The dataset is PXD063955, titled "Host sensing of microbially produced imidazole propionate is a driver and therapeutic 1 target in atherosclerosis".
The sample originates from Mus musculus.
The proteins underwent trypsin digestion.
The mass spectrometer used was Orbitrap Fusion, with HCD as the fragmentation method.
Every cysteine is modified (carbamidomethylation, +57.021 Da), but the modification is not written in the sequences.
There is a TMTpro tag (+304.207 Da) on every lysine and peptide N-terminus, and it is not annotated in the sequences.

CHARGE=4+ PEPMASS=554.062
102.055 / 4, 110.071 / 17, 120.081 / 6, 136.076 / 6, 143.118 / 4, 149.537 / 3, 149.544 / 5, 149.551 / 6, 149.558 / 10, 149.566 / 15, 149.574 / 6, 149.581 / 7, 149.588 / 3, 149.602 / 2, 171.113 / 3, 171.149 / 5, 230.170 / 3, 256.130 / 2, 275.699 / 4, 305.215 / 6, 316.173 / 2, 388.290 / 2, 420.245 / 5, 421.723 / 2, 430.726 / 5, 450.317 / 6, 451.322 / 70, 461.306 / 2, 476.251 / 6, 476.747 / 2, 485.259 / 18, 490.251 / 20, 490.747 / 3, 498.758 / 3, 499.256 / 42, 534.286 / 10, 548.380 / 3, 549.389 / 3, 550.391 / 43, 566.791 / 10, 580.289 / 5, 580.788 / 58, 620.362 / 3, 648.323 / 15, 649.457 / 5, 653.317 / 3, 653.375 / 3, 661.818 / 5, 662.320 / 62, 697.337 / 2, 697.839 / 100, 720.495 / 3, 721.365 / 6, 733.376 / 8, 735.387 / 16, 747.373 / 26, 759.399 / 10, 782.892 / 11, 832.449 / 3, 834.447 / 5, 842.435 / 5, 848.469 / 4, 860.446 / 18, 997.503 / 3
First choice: DNPQTHYYAVAVVK
Estimated confidence: 99%
PTMs: only the fixed ones
Calculated monoisotopic mass: 2212.2137 Da
Explained intensity: 72%
Cleavages seen: 12 of 13
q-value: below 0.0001
Source protein: Serotransferrin (TF, Q29443)
Position in protein: 107-120
Labelled peaks: b9++ at 697.839; y1 at 451.322; b8++ at 662.320; b7++ at 580.788; y2 at 550.391; b6++ at 499.256; b10++ at 747.373; b6-H2O++ at 490.251; b5 at 860.446; Imm-H at 110.071; b11++ at 782.892; b4 at 759.399; b2 at 534.286; tag ion at 305.215; Imm-Y at 136.076; b5-H2O at 842.435; b1 at 420.245; y3 at 649.457; y2++ at 275.699; AV-CO internal at 143.118; b8-H2O++ at 653.317; b6 at 997.503; a5 at 832.449; AV internal at 171.113; b6-NH3++ at 490.747; y4 at 720.495